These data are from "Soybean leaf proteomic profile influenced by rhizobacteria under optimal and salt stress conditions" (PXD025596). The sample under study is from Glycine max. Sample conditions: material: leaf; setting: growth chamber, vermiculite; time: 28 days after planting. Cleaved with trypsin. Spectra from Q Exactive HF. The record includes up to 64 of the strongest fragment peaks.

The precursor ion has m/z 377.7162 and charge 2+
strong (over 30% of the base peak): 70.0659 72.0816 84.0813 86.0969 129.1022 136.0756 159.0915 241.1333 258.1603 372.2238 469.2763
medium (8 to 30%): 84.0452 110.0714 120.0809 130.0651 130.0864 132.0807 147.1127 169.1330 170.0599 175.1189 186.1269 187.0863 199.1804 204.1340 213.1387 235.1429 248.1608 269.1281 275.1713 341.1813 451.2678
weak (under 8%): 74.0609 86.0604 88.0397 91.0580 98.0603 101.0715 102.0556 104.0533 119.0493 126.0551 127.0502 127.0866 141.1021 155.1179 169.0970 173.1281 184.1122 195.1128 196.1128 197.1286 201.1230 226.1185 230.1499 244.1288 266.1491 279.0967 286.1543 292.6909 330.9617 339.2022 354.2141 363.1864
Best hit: WVPPAGK, probability 0.99
Modified residues: none
Intensity explained: 47%
Cleavages seen: 5 of 6
Observed mass: 753.418 Da
Marked peaks:
147.1127  y1
204.1340  y2
275.1713  y3
372.2238  y4
469.2763  y5
235.1429  y5++
286.1543  b2
129.1022  y1-H2O
130.0864  y1-NH3
354.2141  y4-H2O
258.1603  a2
226.1185  PAG internal
266.1491  PPA internal
70.0659  imm. P
72.0816  imm. V
84.0813  imm. K-NH3
159.0915  imm. W